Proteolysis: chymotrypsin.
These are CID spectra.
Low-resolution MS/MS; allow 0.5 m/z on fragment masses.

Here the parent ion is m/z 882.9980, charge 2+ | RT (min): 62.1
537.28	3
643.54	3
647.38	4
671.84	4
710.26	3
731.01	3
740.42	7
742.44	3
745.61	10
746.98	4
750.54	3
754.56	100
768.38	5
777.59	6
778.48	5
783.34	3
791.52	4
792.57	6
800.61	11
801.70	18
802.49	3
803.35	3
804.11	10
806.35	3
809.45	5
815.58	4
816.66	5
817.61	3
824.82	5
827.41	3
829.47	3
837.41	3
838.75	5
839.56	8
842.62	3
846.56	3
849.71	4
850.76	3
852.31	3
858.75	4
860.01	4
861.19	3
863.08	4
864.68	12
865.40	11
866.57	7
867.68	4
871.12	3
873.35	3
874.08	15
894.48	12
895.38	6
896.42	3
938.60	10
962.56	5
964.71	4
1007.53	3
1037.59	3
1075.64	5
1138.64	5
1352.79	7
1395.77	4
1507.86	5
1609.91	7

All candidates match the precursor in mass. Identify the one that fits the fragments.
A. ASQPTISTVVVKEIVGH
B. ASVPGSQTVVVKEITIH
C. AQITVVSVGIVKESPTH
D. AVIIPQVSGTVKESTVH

Candidate B.

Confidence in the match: secure
Labelled peaks:
mz,ion
710.26,b8-H2O
740.42,y6
745.61,y14-H2O++
754.56,y14++
804.11,y15++
809.45,b9-H2O
827.41,b9
839.56,y7
874.08,precursor-H2O++
938.60,y8
1007.53,b11-H2O
1037.59,y9
1138.64,y10
1395.77,b14
1507.86,y14
1609.91,b16